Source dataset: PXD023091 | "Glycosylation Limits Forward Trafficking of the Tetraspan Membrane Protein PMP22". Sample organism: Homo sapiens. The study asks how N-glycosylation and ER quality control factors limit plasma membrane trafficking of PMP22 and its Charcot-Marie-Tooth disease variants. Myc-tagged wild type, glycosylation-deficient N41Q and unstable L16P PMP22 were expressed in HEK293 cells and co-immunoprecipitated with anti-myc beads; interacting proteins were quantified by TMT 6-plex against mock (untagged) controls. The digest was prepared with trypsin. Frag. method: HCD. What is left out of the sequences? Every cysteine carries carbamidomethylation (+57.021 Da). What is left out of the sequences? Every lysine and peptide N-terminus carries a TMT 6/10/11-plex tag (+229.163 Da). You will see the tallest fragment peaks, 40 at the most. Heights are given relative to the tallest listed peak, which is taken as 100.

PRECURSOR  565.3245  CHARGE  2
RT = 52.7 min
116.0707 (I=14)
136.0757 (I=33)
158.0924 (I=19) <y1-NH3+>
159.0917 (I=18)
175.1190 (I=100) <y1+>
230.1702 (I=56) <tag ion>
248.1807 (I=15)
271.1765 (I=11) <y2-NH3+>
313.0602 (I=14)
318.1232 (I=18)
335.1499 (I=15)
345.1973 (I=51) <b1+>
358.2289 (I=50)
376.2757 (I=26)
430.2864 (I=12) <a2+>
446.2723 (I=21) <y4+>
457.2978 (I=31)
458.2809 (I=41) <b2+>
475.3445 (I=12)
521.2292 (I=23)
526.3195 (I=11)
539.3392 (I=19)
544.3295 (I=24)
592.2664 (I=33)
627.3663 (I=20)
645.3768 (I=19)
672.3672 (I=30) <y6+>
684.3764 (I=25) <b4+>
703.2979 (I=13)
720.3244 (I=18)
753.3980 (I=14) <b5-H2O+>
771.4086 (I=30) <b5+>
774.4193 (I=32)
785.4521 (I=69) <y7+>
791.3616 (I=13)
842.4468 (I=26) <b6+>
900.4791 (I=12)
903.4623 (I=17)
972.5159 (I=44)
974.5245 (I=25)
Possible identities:
- DLPESALR | very high, 99%
Theoretical neutral mass: 1128.6342 Da
Bond coverage: 6 of 7
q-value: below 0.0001
From protein: Bifunctional purine biosynthesis protein ATIC (ATIC, P31939)
Protein positions: 409-416
Species: Homo sapiens
Precursor neutral mass: 1128.634 Da
Order taken from the database: P3-E4